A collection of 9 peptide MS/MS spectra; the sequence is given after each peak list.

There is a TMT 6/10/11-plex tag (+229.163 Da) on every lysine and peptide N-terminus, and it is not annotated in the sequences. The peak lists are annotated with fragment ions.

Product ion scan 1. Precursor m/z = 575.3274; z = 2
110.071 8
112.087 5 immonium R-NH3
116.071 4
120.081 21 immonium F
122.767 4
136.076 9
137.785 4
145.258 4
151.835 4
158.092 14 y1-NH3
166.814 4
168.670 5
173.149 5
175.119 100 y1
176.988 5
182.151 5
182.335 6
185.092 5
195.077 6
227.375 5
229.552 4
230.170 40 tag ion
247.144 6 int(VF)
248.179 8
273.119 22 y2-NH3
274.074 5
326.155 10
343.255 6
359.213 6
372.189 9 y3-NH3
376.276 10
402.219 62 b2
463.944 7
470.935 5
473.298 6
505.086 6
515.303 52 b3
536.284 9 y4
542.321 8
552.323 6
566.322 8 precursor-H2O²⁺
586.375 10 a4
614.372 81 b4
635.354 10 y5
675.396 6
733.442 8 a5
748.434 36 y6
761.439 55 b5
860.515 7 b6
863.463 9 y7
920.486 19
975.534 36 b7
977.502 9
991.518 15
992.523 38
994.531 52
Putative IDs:
1. GDIVFVDR (prob. 99%)

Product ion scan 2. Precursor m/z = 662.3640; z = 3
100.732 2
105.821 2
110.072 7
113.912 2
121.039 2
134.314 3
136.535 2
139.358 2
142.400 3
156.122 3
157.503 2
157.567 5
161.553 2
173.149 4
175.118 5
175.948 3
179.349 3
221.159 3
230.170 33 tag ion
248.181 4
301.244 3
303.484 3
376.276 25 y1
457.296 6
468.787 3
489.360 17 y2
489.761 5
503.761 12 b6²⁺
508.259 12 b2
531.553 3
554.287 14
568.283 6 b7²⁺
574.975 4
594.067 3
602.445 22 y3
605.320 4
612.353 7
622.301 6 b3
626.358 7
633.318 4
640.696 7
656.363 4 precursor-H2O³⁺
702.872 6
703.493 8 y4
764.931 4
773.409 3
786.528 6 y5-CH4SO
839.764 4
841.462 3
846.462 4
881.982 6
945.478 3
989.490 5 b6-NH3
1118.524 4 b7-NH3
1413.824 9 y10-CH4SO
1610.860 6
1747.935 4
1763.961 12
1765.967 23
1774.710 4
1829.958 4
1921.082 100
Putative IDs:
1. YDNLRDEM[Oxidation]TIIK (prob. 99%)

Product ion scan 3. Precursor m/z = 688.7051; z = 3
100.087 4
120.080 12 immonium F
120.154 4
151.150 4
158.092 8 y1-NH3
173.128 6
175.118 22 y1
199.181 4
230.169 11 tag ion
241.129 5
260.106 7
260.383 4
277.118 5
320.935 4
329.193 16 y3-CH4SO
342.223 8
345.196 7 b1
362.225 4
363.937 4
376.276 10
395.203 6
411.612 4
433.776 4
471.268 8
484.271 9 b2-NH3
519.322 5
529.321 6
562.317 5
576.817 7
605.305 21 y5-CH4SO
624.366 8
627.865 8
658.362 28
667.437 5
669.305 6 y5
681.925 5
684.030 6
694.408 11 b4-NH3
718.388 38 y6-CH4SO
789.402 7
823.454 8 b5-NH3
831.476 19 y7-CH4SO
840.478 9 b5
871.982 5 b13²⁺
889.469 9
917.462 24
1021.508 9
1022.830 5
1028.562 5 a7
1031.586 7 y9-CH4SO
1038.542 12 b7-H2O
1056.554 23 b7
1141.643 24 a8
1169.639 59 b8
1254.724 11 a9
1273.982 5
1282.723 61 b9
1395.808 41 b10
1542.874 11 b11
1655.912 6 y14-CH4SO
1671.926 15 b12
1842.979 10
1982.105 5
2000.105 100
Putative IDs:
1. DRPIEESLLLFEAM[Oxidation]R (prob. 99%)

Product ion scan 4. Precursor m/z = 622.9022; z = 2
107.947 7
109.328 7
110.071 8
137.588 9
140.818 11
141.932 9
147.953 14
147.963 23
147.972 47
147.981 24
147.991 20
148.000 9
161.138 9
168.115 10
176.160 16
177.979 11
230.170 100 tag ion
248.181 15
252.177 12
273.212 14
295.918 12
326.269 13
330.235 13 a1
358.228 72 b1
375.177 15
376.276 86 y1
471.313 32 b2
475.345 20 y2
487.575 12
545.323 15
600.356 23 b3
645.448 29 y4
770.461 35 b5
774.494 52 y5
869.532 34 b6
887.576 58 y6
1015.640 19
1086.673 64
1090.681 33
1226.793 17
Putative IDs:
1. QIEGLVK (prob. 95%)

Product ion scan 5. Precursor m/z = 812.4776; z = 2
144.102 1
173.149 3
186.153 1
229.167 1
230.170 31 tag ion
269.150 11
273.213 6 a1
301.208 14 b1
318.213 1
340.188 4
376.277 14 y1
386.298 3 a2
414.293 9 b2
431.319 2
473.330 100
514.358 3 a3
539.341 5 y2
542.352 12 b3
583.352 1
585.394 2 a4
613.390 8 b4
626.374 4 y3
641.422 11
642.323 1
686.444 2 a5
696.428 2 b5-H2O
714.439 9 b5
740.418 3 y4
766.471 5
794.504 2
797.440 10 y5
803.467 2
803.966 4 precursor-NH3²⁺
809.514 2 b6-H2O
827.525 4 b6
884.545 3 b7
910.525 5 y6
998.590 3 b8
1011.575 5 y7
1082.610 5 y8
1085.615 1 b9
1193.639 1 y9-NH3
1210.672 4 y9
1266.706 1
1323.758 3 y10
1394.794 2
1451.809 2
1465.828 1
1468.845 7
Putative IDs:
1. ALQATIGNSYK (prob. 99%)

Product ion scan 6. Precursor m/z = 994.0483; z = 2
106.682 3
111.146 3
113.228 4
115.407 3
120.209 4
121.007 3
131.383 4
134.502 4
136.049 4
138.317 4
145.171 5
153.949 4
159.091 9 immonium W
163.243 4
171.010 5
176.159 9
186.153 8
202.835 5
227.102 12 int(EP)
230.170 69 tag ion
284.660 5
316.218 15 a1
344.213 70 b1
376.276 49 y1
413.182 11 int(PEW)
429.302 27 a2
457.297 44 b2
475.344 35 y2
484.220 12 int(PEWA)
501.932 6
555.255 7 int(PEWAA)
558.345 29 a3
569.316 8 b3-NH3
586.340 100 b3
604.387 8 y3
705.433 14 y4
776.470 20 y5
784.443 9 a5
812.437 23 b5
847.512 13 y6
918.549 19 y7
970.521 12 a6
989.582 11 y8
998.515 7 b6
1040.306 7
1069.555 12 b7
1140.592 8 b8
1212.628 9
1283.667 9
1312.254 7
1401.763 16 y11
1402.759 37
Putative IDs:
1. NLEPEWAAAATEVK (prob. 99%)

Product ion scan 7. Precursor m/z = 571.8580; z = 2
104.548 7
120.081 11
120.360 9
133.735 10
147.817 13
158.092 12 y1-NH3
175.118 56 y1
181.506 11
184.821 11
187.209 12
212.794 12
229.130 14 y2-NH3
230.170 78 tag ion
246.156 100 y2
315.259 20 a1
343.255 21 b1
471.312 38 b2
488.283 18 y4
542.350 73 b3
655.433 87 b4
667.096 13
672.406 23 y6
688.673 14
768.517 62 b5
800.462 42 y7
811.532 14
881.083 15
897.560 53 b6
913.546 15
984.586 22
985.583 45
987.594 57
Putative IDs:
1. LQALLEAR (prob. 99%)

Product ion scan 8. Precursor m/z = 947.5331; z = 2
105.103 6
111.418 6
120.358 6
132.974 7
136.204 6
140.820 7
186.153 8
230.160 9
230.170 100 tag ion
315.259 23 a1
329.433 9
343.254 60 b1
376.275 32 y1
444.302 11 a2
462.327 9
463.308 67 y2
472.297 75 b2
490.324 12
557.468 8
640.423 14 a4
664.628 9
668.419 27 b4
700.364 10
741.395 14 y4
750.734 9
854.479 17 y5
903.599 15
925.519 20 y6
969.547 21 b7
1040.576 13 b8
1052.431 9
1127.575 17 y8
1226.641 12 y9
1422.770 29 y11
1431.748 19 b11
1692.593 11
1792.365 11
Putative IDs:
1. LEPVVSDAIYDSK (prob. 99%)

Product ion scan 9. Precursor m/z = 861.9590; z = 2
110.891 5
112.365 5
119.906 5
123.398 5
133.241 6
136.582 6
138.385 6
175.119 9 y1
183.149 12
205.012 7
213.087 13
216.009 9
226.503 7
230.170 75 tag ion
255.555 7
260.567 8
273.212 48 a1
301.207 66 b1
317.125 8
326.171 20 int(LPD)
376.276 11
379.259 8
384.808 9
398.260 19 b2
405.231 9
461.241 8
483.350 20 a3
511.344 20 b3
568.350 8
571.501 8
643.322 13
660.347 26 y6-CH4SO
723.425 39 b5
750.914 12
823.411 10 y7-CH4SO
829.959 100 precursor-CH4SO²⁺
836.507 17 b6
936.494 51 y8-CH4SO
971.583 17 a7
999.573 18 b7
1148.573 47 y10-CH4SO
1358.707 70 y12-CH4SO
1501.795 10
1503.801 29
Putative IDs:
1. APLPDLYPFGTM[Oxidation]R (prob. 99%)

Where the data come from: The sample was prepared from Canis lupus familiaris. The peptides result from digestion with trypsin. Analysis was carried out on Orbitrap Fusion Lumos.